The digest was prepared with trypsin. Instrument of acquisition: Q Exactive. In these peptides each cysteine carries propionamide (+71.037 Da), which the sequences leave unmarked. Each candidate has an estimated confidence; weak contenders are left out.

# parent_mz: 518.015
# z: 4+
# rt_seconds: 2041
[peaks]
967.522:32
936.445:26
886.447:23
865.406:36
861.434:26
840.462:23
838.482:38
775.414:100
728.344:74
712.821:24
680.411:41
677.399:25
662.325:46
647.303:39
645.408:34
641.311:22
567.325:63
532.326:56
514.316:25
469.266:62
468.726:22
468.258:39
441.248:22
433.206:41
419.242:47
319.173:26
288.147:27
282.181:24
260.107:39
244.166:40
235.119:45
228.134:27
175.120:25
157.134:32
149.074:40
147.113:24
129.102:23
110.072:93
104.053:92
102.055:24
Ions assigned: 175.120 y1 +R; 319.173 y3 +GS; 641.311 y6 +NAH; 728.344 y7 +S; 865.406 y8 +H; 433.206 y8++; 936.445 y9 +A; 468.726 y9++; 647.303 y12++ +DEL; 712.821 y13++ +M; 235.119 b2 +HP; 419.242 b4 +AL; 532.326 b5 +I; 645.408 b6 +L; 288.147 b3-H2O; 514.316 b5-H2O; 282.181 internal PAL; 102.055 E immonium; 104.053 M immonium; 110.072 H immonium
Sequence: HPALILMDELAHSNAHGSR
Probability: 99%
Formula: C88H141N29O27S; Monoisotopic mass: 2068.0272 Da; Intensity explained: 51%; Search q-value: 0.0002
Probable second peptide in the scan: LGTAEIESALVSHPK (3+), giving 147.113 y1; 244.166 y2; 468.258 y4; 567.325 y5; 680.411 y6; 838.482 y8; 967.522 y9